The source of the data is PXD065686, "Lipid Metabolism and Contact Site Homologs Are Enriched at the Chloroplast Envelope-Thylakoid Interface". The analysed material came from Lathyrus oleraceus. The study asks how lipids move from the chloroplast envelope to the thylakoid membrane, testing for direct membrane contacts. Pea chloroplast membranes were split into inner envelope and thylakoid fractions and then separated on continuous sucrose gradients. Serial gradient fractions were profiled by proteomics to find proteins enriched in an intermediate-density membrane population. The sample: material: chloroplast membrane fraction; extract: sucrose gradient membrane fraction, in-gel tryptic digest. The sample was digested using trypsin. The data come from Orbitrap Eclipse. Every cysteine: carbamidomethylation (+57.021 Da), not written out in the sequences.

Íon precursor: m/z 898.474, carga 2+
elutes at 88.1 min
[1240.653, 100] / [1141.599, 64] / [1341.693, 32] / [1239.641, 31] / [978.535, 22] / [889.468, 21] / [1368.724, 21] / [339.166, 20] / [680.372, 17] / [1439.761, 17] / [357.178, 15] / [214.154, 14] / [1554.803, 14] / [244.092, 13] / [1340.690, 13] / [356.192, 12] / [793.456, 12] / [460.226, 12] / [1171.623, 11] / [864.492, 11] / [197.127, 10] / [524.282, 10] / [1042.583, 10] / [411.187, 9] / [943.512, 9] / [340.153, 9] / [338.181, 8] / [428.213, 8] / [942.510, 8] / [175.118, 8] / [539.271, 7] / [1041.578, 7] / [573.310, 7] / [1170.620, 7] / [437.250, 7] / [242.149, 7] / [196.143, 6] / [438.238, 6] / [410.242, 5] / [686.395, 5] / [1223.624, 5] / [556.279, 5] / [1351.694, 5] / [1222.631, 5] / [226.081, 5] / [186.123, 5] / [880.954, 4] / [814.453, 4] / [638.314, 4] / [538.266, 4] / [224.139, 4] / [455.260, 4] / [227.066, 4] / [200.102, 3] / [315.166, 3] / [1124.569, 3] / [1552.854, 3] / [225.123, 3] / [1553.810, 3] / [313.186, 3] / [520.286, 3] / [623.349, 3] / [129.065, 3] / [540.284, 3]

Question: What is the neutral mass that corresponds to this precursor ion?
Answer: 1794.933 Da [(m/z − 1.00728) × 2].

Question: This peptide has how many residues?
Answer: 16 amino acid residues.

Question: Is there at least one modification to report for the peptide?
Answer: No reportable modification.

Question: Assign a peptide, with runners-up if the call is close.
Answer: QDLAQVYNALGVSYVR 0.99

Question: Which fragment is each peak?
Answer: y10 (1141.60) | y9 (978.54) | parent-H2O++ (889.47) | y12 (1368.72) | b3-H2O (339.17) | y6 (680.37) | y13 (1439.76) | b3 (357.18) | b2 (244.09) | internal NALG (356.19) | y7 (793.46) | y8 (864.49) | y4 (524.28) | b4-NH3 (411.19) | b3-NH3 (340.15) | b4 (428.21) | y1 (175.12) | y3 (437.25) | internal ALG (242.15) | y12-NH3 (1351.69) | b2-H2O (226.08) | b6-NH3 (638.31) | b5-H2O (538.27) | b2-NH3 (227.07) | internal AQ (200.10) | y10-NH3 (1124.57) | y14 (1552.85) | internal LAQ (313.19) | y5 (623.35)

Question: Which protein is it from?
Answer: Tetratricopeptide repeat domain-containing protein pyg7 (KIW84_065046, A0A9D5A6Y0, Pisum sativum), residues 224 to 239.